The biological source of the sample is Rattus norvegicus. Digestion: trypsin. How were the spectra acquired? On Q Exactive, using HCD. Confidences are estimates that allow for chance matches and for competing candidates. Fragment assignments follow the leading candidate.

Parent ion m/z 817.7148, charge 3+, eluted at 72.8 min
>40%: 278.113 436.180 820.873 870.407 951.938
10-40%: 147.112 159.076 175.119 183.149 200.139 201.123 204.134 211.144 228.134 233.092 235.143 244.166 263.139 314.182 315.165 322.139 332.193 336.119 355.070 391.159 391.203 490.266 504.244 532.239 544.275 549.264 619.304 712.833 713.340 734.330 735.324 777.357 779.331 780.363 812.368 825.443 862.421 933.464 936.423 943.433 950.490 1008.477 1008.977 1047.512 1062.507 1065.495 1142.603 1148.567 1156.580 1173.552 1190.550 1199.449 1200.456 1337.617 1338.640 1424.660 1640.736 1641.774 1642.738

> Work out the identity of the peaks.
{"y_1": 147.11, "y_2": 204.13, "y_3": 332.19, "y_5": 490.27, "y_6": 619.30, "y_7": 734.33, "y_8": 862.42, "y_9": 933.46, "y_10": 1062.51, "y_11": 1190.55, "y_12": 1337.62, "y_13": 1424.66, "y_13^2": 712.83, "y_14^2": 777.36, "y_15": 1640.74, "y_15^2": 820.87, "y_16^2": 870.41, "y_17^2": 951.94, "y_18^2": 1008.48, "y_19^2": 1065.50, "b_2": 159.08, "b_3": 322.14, "b_4": 436.18, "b_5": 549.26, "y_3-H2O": 314.18, "y_3-NH3": 315.17, "y_15-NH3^2": 812.37, "y_17-NH3^2": 943.43, "b_5-NH3": 532.24, "int. AK": 200.14, "int. NI": 228.13, "int. YV-CO": 235.14, "int. YV": 263.14, "int. YN": 278.11, "y_13^2 isotope": 713.34, "y_18^2 isotope": 1008.98}

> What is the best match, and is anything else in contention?
#1 SAYNIYVSESFQEAKDESAQGK [confident, 99%]

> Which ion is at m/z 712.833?
The ion y_13^2 accounts for m/z 712.833: the last 13 residues (SFQEAKDESAQGK), charge 2+.